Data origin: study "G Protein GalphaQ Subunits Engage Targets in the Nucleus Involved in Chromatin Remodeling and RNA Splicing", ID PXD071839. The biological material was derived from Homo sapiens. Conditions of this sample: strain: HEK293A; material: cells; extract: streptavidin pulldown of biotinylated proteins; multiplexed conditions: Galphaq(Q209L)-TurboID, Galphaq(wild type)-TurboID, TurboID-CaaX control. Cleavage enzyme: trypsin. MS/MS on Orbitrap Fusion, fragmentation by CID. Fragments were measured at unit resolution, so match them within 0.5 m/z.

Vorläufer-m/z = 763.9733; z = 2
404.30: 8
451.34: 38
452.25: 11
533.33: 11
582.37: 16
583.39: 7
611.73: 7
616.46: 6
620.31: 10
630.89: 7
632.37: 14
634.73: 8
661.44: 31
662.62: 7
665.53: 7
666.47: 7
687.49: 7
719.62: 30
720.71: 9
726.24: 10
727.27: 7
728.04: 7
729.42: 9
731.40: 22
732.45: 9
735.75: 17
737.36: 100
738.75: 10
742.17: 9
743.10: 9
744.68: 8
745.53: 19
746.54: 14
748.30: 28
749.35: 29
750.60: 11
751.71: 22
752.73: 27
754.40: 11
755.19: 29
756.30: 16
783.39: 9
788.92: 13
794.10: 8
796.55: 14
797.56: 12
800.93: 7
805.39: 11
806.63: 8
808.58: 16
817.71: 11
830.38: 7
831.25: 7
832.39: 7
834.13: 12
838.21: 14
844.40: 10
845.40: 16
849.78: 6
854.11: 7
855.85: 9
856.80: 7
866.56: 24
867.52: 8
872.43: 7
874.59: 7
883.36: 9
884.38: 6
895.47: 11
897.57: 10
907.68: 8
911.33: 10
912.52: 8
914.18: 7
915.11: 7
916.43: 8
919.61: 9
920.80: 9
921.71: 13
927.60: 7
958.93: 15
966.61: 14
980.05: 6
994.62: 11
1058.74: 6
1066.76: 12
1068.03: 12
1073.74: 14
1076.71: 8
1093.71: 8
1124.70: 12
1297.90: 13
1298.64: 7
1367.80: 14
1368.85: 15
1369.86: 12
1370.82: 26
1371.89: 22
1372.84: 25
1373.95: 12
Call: [TMTpro]-EVVVTLMK[TMTpro]
Conf.: very likely, 90%
PTMs: a TMTpro tag on the N-terminus and a TMTpro tag on K8 | Theoretical neutral mass: 1525.9399 Da | Precursor neutral mass: 1525.932 Da | Order not shown by the fragments: none
Interpreted peaks:
m/z 451.34: y1
m/z 452.25: y1+i
m/z 533.33: b2
m/z 582.37: y2
m/z 583.39: y2+i
m/z 632.37: b3
m/z 731.40: b4
m/z 732.45: b4+i
m/z 755.19: precursor-H2O^2
m/z 796.55: y4
m/z 832.39: b5
m/z 895.47: y5
m/z 927.60: b6-H2O
m/z 994.62: y6
m/z 1058.74: b7-H2O
m/z 1093.71: y7